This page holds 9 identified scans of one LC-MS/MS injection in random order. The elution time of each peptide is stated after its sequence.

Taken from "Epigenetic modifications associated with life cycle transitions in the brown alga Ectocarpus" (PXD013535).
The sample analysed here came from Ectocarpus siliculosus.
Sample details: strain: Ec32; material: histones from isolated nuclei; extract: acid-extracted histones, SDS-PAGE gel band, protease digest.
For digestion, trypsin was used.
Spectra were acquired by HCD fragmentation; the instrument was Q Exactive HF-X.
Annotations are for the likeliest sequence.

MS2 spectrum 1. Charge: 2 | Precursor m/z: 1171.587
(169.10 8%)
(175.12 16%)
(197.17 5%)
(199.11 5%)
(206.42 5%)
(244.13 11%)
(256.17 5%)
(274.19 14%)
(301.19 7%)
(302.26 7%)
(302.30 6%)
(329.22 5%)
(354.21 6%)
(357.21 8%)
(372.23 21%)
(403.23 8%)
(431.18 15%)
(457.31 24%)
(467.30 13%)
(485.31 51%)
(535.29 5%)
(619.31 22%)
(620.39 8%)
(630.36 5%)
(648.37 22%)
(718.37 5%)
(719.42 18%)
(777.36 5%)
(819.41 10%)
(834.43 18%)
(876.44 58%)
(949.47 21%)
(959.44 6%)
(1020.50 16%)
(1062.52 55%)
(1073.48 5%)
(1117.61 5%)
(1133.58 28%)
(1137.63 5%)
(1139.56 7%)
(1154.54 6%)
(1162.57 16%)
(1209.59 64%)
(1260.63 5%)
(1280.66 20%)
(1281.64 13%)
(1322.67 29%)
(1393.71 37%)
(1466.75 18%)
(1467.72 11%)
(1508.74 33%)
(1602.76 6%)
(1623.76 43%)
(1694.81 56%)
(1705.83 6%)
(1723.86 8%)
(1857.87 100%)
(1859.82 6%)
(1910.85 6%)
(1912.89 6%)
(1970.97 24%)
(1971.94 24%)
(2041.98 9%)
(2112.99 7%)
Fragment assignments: 175.12 (y1) | 274.19 (y2) | 403.23 (y3) | 619.31 (y5) | 718.37 (y6) | 819.41 (y7) | 876.44 (y8) | 1062.52 (y9) | 1209.59 (y10) | 1322.67 (y11) | 1393.71 (y12) | 1508.74 (y13) | 1623.76 (y14) | 1694.81 (y15) | 1857.87 (y16) | 1970.97 (y17) | 2041.98 (y18) | 2112.99 (y19) | 301.19 (b3) | 372.23 (b4) | 485.31 (b5) | 648.37 (b6) | 719.42 (b7) | 834.43 (b8) | 949.47 (b9) | 1020.50 (b10) | 1133.58 (b11) | 1280.66 (b12) | 1466.75 (b13) | 1723.86 (b16) | 354.21 (b4-H2O) | 467.30 (b5-H2O) | 630.36 (b6-H2O) | 1705.83 (b16-H2O) | 457.31 (a5) | 1162.57 (prec-H2O²⁺) | 244.13 (int TAA) | 256.17 (int AAI) | 357.21 (int TAAI)
Possible peptides: {"KTAAIYADDALFWGTVSEEVR": "99%"}
Elution time: 79.6 minutes

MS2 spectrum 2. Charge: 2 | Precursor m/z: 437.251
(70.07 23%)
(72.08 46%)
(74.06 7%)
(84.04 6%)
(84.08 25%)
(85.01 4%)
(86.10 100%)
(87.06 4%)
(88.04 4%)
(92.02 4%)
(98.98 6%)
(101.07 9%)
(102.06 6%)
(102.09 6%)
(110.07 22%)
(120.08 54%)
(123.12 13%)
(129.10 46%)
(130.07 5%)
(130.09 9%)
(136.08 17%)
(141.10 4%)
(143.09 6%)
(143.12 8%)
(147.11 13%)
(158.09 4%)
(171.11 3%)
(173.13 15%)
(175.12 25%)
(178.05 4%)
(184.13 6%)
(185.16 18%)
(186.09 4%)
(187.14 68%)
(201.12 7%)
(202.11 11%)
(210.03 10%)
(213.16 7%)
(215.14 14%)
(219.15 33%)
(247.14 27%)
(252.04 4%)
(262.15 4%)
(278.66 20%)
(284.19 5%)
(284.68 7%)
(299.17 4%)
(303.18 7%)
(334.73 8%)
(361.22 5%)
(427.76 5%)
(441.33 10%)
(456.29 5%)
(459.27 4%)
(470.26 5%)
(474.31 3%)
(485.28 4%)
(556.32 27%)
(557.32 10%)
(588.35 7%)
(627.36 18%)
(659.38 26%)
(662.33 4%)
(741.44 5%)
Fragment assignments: 175.12 (y1) | 459.27 (y4) | 556.32 (y5) | 278.66 (y5²⁺) | 627.36 (y6) | 247.14 (b2) | 158.09 (y1-NH3) | 219.15 (a2) | 70.07 (immonium P) | 72.08 (immonium V) | 86.10 (immonium L/I) | 87.06 (immonium N) | 120.08 (immonium F)
Possible peptides: {"VFAPGNLR": "99%"}
Elution time: 40.9 minutes

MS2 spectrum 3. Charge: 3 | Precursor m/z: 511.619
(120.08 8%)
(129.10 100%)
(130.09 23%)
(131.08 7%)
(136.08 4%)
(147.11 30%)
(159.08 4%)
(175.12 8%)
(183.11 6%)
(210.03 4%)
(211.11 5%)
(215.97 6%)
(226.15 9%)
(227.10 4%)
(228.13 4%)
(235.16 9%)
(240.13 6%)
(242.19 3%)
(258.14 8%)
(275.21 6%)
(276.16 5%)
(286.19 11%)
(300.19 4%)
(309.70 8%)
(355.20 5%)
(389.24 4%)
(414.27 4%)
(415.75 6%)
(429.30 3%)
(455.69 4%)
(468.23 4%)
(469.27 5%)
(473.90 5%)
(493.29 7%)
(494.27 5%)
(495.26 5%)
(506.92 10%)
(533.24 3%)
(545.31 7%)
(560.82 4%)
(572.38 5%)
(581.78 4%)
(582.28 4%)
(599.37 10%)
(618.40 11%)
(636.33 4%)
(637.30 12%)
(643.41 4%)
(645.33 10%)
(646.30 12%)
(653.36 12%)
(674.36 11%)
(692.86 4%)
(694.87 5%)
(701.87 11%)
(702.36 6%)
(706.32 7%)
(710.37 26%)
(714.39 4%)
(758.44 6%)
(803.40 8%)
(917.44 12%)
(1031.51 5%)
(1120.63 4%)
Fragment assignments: 147.11 (y1) | 275.21 (y2) | 572.38 (y5) | 643.41 (y6) | 758.44 (y7) | 1120.63 (y10) | 560.82 (y10²⁺) | 653.36 (y12²⁺) | 228.13 (b2) | 129.10 (y1-H2O) | 130.09 (y1-NH3) | 701.87 (y13-NH3²⁺) | 211.11 (b2-NH3) | 120.08 (immonium F)
Possible peptides: {"LNGQSFKDAPTVKK": "99%"}
Elution time: 26.7 minutes

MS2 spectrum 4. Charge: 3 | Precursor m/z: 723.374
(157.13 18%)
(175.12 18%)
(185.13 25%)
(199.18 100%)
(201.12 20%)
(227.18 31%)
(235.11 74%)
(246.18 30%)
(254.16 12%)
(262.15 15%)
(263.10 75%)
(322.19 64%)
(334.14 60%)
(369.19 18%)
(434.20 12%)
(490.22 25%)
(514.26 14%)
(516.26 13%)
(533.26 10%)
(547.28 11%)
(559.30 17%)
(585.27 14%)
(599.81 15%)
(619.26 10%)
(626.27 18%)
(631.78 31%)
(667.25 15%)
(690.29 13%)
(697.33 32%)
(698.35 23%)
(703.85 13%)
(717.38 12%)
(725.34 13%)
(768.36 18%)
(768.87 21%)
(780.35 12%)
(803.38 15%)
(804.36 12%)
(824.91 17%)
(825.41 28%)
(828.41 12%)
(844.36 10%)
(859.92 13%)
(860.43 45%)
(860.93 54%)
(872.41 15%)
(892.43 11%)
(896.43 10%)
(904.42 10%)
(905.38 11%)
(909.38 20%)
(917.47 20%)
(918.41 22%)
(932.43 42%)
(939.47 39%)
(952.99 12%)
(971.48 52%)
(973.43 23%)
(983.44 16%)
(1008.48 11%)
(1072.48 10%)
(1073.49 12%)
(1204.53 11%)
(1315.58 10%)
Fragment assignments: 175.12 (y1) | 322.19 (y2) | 697.33 (y5) | 844.36 (y6) | 973.43 (y7) | 1072.48 (y8) | 1315.58 (y10) | 828.41 (y13²⁺) | 892.43 (y14²⁺) | 971.48 (y16²⁺) | 227.18 (b2) | 1008.48 (y8-CH4SO) | 939.47 (y16-CH4SO²⁺) | 199.18 (a2) | 717.38 (prec-H2O³⁺)
Possible peptides: {"IISAQNLLDKVEM[Oxidation]PYDFR": "99%"}
Elution time: 78.3 minutes

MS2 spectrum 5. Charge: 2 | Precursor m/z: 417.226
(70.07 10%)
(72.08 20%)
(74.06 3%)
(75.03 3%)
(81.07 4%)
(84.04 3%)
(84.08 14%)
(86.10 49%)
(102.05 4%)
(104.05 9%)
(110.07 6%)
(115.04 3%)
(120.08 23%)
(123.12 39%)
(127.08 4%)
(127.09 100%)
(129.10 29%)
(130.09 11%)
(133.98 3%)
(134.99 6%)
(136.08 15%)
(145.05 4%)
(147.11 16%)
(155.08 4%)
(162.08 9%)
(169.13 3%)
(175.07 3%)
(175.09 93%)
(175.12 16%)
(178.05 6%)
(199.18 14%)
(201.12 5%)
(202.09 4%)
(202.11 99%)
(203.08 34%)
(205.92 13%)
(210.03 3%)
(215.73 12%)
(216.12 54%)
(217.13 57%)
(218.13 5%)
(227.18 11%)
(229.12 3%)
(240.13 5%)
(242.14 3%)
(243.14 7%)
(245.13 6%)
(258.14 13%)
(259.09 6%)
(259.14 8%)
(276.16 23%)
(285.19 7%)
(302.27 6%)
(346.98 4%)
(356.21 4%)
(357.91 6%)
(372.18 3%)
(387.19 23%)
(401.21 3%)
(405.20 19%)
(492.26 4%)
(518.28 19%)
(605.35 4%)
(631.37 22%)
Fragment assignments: 147.11 (y1) | 276.16 (y2) | 405.20 (y3) | 518.28 (y4) | 631.37 (y5) | 203.08 (b2) | 129.10 (y1-H2O) | 130.09 (y1-NH3) | 258.14 (y2-H2O) | 387.19 (y3-H2O) | 175.09 (a2) | 356.21 (int LIE) | 372.18 (int IEE) | 84.04 (immonium E-H2O) | 84.08 (immonium K-NH3) | 86.10 (immonium L/I) | 102.05 (immonium E) | 104.05 (immonium M)
Possible peptides: {"AMLIEEK": "99%"}
Elution time: 35.4 minutes

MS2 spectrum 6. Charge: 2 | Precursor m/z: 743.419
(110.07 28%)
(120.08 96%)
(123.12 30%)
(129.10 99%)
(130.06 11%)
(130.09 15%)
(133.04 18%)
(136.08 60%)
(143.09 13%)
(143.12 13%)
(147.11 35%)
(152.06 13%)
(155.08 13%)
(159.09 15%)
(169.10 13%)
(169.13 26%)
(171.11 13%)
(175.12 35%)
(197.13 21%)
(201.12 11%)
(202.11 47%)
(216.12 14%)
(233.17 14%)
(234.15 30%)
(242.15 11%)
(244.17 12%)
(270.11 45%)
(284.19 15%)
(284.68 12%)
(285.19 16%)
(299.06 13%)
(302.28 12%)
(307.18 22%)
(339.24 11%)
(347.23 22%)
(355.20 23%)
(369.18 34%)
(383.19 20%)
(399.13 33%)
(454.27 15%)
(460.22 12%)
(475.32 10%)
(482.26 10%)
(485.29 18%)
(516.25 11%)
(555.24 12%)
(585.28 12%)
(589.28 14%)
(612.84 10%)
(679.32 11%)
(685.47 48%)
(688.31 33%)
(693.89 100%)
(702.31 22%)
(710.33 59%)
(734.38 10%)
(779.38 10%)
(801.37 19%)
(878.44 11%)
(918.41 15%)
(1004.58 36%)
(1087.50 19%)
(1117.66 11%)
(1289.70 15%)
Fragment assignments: 147.11 (y1) | 234.15 (y2) | 347.23 (y3) | 475.32 (y4) | 685.47 (y6) | 1004.58 (y9) | 1117.66 (y10) | 1289.70 (y12) | 693.89 (y13²⁺) | 197.13 (b2) | 369.18 (b4) | 482.26 (b5) | 801.37 (b8) | 129.10 (y1-H2O) | 130.09 (y1-NH3) | 169.13 (a2) | 270.11 (int PGD) | 339.24 (int PLK) | 383.19 (int PGDI) | 120.08 (immonium F)
Possible peptides: {"VPGDIGFDPLKLSK": "99%"}
Elution time: 67.4 minutes

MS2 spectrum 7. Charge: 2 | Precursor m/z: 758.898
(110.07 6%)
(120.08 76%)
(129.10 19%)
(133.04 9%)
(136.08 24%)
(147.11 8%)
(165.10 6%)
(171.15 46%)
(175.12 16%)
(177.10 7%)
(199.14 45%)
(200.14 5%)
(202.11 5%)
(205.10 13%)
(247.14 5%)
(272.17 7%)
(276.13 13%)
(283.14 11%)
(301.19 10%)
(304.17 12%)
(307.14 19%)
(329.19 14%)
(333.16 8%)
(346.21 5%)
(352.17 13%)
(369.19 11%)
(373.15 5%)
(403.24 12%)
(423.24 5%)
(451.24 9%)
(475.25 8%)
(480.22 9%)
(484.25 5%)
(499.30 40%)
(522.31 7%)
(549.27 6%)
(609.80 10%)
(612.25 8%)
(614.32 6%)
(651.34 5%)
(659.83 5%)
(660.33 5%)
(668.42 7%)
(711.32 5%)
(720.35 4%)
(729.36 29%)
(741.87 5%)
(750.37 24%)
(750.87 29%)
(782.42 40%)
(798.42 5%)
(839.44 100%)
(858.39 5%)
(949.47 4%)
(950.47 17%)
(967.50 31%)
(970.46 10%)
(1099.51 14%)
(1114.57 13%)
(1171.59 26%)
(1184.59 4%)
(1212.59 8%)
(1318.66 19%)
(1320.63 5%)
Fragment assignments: 175.12 (y1) | 272.17 (y2) | 329.19 (y3) | 499.30 (y5) | 614.32 (y6) | 782.42 (y8) | 839.44 (y9) | 967.50 (y10) | 484.25 (y10²⁺) | 1114.57 (y11) | 1171.59 (y12) | 1318.66 (y13) | 659.83 (y13²⁺) | 199.14 (b2) | 346.21 (b3) | 403.24 (b4) | 950.47 (y10-NH3) | 475.25 (y10-H2O²⁺) | 549.27 (y11-NH3²⁺) | 171.15 (a2) | 177.10 (int FG-CO) | 205.10 (int FG) | 247.14 (int VF) | 276.13 (int FQ) | 304.17 (int VFG) | 333.16 (int GFQ) | 352.17 (int FGF) | 451.24 (int VFGF) | 480.22 (int FGFQ) | 120.08 (immonium F) | 660.33 (y13²⁺+i)
Possible peptides: {"VVFGFQGPADGLGPR": "99%"}
Elution time: 71.5 minutes

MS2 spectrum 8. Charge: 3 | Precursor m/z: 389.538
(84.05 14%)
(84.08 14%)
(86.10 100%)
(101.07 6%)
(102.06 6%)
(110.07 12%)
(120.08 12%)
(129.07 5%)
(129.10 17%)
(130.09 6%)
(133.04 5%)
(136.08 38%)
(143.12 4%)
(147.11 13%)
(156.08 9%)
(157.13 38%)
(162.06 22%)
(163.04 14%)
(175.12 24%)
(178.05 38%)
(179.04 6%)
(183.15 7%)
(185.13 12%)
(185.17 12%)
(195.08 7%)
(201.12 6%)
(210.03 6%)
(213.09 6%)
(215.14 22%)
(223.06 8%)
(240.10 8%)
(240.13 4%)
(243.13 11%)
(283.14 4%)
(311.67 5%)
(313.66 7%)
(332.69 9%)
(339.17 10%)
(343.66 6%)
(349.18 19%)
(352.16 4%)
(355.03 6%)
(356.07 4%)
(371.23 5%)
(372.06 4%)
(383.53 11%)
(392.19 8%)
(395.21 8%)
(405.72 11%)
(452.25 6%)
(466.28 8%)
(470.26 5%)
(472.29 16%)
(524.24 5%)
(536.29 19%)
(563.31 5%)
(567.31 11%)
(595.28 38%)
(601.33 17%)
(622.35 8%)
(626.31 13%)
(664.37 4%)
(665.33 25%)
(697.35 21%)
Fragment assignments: 147.11 (y1) | 466.28 (y3) | 626.31 (y4) | 313.66 (y4²⁺) | 697.35 (y5) | 349.18 (y5²⁺) | 405.72 (y6²⁺) | 470.26 (b4) | 129.10 (y1-H2O) | 130.09 (y1-NH3) | 240.10 (b2-H2O) | 339.17 (b3-H2O) | 452.25 (b4-H2O) | 101.07 (a1) | 383.53 (prec-H2O³⁺) | 84.05 (immonium E-H2O) | 84.08 (immonium K-NH3) | 86.10 (immonium L/I) | 102.06 (immonium E) | 133.04 (immonium C(cam)) | 136.08 (immonium Y)
Possible peptides: {"QEVIAC[Carbamidomethyl]YRK": "99%"}
Elution time: 25.6 minutes

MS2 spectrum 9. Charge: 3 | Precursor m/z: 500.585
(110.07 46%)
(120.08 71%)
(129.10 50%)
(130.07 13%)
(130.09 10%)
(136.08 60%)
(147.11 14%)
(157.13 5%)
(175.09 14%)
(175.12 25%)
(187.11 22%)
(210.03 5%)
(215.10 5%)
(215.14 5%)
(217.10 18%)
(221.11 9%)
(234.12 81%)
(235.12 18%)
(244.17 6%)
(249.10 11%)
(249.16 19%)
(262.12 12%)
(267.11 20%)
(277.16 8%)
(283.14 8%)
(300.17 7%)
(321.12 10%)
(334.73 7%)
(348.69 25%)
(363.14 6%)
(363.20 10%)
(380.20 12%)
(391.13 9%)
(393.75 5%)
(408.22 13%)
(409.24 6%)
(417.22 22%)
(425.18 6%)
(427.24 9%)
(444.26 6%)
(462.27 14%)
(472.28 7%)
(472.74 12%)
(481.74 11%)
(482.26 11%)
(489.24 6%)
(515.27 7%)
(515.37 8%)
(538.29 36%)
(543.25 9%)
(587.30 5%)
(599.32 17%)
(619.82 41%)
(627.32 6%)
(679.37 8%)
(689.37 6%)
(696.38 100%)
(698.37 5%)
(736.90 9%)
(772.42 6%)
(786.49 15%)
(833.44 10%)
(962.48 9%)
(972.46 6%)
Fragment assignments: 175.12 (y1) | 363.20 (y3) | 462.27 (y4) | 599.32 (y5) | 300.17 (y5²⁺) | 696.38 (y6) | 348.69 (y6²⁺) | 833.44 (y7) | 417.22 (y7²⁺) | 962.48 (y8) | 481.74 (y8²⁺) | 538.29 (y9²⁺) | 619.82 (y10²⁺) | 262.12 (b2) | 425.18 (b3) | 444.26 (y4-H2O) | 408.22 (y7-H2O²⁺) | 472.74 (y8-H2O²⁺) | 234.12 (a2) | 249.10 (int EH-H2O) | 249.16 (int YI-CO) | 267.11 (int EH) | 277.16 (int YI) | 380.20 (int IEH) | 110.07 (immonium H) | 120.08 (immonium F) | 136.08 (immonium Y)
Possible peptides: {"NFYIEHPHVTSR": "99%"}
Elution time: 33.7 minutes